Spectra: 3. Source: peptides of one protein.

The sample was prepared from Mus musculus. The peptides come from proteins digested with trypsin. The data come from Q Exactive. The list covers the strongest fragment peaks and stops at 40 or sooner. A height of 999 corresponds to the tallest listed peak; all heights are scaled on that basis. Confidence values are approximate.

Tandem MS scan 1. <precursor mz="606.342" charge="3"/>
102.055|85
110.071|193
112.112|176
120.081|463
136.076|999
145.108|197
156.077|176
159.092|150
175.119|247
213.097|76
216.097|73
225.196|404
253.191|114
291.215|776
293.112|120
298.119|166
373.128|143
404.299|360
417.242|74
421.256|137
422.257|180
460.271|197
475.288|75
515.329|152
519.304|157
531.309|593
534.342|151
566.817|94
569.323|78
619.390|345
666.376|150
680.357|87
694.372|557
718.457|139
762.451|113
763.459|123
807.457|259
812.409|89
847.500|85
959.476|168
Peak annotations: 291.215 y1 +K(+144.10), 404.299 y2 +L, 619.390 y4 +SQ, 718.457 y5 +V, 847.500 y6 +E, 460.271 b3 +(+144.10)-MLA, 531.309 b4 +A, 694.372 b5 +Y, 807.457 b6 +L, 515.329 y3-17, 666.376 a5, 216.097 int SQ, 293.112 int YE, 102.055 Imm-E, 136.076 Imm-Y, 145.108 cleaved tag
Putative peptide: (+144.10)-MLAAYLYEVSQLK(+144.10) (confidence 99%)

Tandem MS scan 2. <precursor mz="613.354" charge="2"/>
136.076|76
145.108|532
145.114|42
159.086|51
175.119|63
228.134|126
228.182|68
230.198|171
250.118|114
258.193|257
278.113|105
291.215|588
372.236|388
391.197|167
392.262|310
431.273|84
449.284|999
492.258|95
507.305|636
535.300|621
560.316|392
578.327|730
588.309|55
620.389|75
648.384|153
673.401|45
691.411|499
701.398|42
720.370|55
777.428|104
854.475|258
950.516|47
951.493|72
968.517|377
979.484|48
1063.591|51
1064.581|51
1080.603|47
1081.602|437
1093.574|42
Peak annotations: 291.215 y1 +K(+144.10), 392.262 y2 +T, 449.284 y3 +G, 578.327 y4 +E, 691.411 y5 +I, 854.475 y6 +Y, 968.517 y7 +N, 258.193 b1 +(+144.10)-L, 372.236 b2 +N, 535.300 b3 +Y, 648.384 b4 +I, 777.428 b5 +E, 431.273 y3-18, 560.316 y4-18, 673.401 y5-18, 951.493 y7-17, 230.198 a1, 507.305 a3, 620.389 a4, 250.118 int NY-28, 278.113 int NY, 391.197 int NYI, 136.076 Imm-Y, 145.108 cleaved tag
Putative peptide: (+144.10)-LNYIEGTK(+144.10) (confidence 99%)

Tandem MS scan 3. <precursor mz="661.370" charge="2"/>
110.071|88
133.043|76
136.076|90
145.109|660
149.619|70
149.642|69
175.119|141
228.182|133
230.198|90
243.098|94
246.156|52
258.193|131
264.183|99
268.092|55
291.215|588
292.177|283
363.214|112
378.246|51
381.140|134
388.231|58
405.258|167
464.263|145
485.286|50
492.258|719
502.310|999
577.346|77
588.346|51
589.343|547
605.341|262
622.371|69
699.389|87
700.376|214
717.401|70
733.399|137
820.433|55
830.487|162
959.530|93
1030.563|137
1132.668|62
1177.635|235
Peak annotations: 291.215 y1 +K(+144.10), 405.258 y2 +N, 502.310 y3 +P, 589.343 y4 +S, 717.401 y5 +Q, 830.487 y6 +L, 959.530 y7 +E, 1030.563 y8 +A, 292.177 b1 +(+144.10)-F, 363.214 b2 +A, 492.258 b3 +E, 605.341 b4 +L, 733.399 b5 +Q, 820.433 b6 +S, 388.231 y2-17, 485.286 y3-17, 699.389 y5-18, 700.376 y5-17, 264.183 a1, 464.263 a3, 577.346 a4, 145.109 cleaved tag
Putative peptide: (+144.10)-FAELQSPNK(+144.10) (confidence 99%)

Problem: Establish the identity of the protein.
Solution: Cytosolic non-specific dipeptidase (Cndp2, Q9D1A2).

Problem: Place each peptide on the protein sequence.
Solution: FAELQSPNK (365-373), LNYIEGTK (454-461), MLAAYLYEVSQLK (462-474).

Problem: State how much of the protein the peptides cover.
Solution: 6% coverage, from 30 of 475 residues.